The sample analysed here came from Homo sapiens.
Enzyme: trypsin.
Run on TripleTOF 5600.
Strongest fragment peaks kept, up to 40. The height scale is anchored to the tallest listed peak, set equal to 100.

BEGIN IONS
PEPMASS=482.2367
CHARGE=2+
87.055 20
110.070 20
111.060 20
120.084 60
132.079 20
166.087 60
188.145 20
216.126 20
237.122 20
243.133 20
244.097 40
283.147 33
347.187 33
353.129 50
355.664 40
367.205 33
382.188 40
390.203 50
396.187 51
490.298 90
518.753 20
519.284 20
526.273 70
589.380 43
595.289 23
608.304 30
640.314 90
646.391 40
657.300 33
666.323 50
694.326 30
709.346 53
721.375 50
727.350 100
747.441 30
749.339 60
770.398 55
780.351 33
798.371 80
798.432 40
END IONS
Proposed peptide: GRSPQNSAF (confidence 98%)
PTMs: none; Formula: C40H62N14O14; Share of listed intensity explained: 37%; Observed mass: 962.459 Da; Stretches of unproven order: G1-Q5
Matched peaks:
727.350	b7+
640.314	b6+
798.371	b8+
526.273	b5+
166.087	y1+
120.084	Imm-F
709.346	b7-H2O+
355.664	b7-NH3++
283.147	b3-H2O+
87.055	Imm-N
237.122	y2+